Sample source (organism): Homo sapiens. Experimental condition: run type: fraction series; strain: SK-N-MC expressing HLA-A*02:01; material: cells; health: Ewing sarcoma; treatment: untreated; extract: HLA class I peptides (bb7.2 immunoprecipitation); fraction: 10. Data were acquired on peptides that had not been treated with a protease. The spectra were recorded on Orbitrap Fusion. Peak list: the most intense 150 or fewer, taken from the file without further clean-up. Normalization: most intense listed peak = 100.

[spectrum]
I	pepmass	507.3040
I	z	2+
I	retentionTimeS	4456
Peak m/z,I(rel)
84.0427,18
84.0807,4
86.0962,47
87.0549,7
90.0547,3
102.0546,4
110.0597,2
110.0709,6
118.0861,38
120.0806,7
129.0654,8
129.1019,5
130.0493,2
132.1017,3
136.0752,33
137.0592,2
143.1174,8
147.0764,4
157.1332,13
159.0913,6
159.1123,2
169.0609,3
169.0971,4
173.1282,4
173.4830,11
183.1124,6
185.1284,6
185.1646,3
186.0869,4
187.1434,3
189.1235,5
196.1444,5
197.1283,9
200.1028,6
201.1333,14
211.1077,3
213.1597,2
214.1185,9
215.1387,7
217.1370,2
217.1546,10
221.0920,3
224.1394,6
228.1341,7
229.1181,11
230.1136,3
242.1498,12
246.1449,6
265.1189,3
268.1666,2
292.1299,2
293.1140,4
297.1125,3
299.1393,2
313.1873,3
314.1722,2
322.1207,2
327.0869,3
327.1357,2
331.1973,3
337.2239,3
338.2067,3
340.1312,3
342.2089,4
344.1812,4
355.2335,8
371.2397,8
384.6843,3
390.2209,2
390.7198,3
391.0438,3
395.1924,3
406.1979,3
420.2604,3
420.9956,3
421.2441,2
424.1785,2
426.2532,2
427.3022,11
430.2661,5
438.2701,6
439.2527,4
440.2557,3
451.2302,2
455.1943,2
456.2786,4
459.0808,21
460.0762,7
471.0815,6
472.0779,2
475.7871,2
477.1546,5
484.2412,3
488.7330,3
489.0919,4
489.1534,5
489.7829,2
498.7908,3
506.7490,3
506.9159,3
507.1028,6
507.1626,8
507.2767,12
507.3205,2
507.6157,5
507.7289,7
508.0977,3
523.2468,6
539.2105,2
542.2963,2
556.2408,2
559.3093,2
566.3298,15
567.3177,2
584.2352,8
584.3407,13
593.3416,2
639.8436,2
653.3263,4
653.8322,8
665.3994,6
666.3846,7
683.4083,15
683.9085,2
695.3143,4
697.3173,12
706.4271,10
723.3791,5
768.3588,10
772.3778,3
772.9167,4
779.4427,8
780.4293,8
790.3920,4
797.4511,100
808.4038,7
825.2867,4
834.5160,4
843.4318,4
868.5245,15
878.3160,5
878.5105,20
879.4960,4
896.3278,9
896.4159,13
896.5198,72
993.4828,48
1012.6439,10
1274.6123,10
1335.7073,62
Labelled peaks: 118.0861 = y1 +V; 217.1546 = y2 +V; 331.1973 = y3 +N; 430.2661 = y4 +V; 242.1498 = b2 +QI; 355.2335 = b3 +L; 456.2786 = b4 +T; 584.3407 = b5 +Q; 683.4083 = b6 +V; 797.4511 = b7 +N; 896.5198 = b8 +V; 313.1873 = y3-H2O; 314.1722 = y3-NH3; 224.1394 = b2-H2O; 337.2239 = b3-H2O; 338.2067 = b3-NH3; 438.2701 = b4-H2O; 439.2527 = b4-NH3; 566.3298 = b5-H2O; 567.3177 = b5-NH3; 665.3994 = b6-H2O; 666.3846 = b6-NH3; 779.4427 = b7-H2O; 780.4293 = b7-NH3; 878.5105 = b8-H2O; 879.4960 = b8-NH3; 868.5245 = a8; 498.7908 = prec-NH3(2+); 187.1434 = internal LT-CO; 197.1283 = internal LT-H2O; 214.1185 = internal VN; 215.1387 = internal LT; 228.1341 = internal QV; 230.1136 = internal TQ; 86.0962 = Imm-L/I; 87.0549 = Imm-N
Likeliest peptide: QILTQVNVV
Certainty: 0.99
Modifications: none | Calculated monoisotopic mass: 1012.5917 Da | Explained intensity: 41% | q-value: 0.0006 | Organism: Homo sapiens